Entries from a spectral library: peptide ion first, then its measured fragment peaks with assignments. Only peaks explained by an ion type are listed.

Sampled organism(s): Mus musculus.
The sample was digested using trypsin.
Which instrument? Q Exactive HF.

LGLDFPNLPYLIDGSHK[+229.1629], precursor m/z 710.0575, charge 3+
• 120.081 Th / 801 (Imm-F)
• 136.076 Th / 331 (Imm-Y)
• 143.118 Th / 318 (a_2+)
• 171.113 Th / 411 (b_2+)
• 230.171 Th / 956 (cleaved tag)
• 257.171 Th / 135 (y_2++)
• 286.140 Th / 361 (GLD internal)
• 325.187 Th / 314 (PNL internal)
• 329.198 Th / 70 (y_4++)
• 359.171 Th / 80 (FPN internal)
• 374.208 Th / 526 (LPY internal)
• 376.187 Th / 77 (LDF internal)
• 376.276 Th / 911 (y_1+)
• 399.224 Th / 102 (b_4+)
• 487.292 Th / 70 (LPYL internal)
• 499.795 Th / 117 (y_7++)
• 513.335 Th / 509 (y_2+)
• 600.367 Th / 110 (y_3+)
• 629.853 Th / 88 (y_9++)
• 657.389 Th / 1000 (y_4+)
• 743.415 Th / 71 (y_11++)
• 772.416 Th / 652 (y_5+)
• 885.500 Th / 348 (y_6+)
• 998.585 Th / 189 (y_7+)
• 1258.702 Th / 205 (y_9+)
Estimated probability: 0.99